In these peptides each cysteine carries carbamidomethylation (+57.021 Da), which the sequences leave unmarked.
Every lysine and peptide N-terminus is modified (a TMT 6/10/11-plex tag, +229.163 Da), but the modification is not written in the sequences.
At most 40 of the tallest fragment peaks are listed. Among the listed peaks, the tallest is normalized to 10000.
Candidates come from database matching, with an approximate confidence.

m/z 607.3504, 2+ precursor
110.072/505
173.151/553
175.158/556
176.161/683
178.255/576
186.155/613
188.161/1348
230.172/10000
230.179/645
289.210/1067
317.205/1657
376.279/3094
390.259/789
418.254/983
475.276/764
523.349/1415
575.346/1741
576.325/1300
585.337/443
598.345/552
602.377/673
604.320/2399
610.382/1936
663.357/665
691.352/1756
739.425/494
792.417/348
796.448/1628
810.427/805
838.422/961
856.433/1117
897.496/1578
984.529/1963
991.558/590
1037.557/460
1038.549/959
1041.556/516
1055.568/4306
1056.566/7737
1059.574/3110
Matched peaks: 376.28 [y1 +K], 523.35 [y2 +F], 610.38 [y3 +S], 739.43 [y4 +E], 796.45 [y5 +G], 897.50 [y6 +T], 317.21 [b1 +S], 418.25 [b2 +T], 475.28 [b3 +G], 604.32 [b4 +E], 691.35 [b5 +S], 838.42 [b6 +F], 289.21 [a1], 390.26 [a2], 576.33 [a4], 663.36 [a5], 810.43 [a6], 598.35 [p-H2O++], 230.17 [cleaved tag]
Peptide matches:
1) STGESFK	almost certain, 99%
Mods: only the fixed ones
Error: +8.8 ppm
Share of listed intensity explained: 53%
From protein: Methyl-accepting chemotaxis sensory transducer (Dhaf_3136, B8G098)
Location: 584-590
Residues whose order the peaks leave open: none

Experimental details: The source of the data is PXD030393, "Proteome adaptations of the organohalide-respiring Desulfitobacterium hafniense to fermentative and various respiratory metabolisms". The analysed material came from Desulfitobacterium hafniense DCB-2. Recorded for this sample: strain: DCB-2; material: cells; extract: OFF-Gel peptide fraction; fraction: 07. The digesting enzyme was trypsin. Instrument used: Orbitrap Fusion Lumos. Fragmentation used: HCD.